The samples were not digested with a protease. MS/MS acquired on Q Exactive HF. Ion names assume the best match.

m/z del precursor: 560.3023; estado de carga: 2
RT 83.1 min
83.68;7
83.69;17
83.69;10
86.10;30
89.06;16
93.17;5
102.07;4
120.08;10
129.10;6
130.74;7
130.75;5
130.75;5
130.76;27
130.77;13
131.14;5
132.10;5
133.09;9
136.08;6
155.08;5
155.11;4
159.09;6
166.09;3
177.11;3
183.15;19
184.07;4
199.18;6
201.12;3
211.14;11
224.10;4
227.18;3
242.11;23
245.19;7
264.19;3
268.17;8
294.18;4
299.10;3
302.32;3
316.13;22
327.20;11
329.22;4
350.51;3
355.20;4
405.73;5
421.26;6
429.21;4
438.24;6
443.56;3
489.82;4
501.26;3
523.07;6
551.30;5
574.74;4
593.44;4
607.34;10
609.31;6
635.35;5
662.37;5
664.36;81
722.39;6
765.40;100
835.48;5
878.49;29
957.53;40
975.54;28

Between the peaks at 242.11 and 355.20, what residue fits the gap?
The match is leucine or isoleucine (L/I): gap 113.09, residue mass 113.08.

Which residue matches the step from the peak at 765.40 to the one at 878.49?
Observed difference: 113.09. Matching residue: leucine or isoleucine (L/I). Residue mass: 113.08.

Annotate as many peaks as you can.
y1: 166.09
y3: 421.26
y4: 607.34
y5: 664.36
y6: 765.40
y7: 878.49
y8: 975.54
b3: 242.11
b4: 355.20
y8-H2O: 957.53
b3-H2O: 224.10
b5-H2O: 438.24
a4: 327.20
precursor-H2O++: 551.30
int GP: 155.08
int PL-CO: 183.15
int PL: 211.14
int GPL: 268.17
int TGWR: 501.26
L/I immonium: 86.10
F immonium: 120.08
W immonium: 159.09

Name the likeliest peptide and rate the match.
{"SGPLTGWRVF": "99%"}

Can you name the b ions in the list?
b3 and b4.

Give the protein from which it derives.
Vesicular integral-membrane protein VIP36 (LMAN2, Q12907), residues 315 to 324.

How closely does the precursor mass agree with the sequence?
Calculated m/z: 560.3009; error: +2.5 ppm.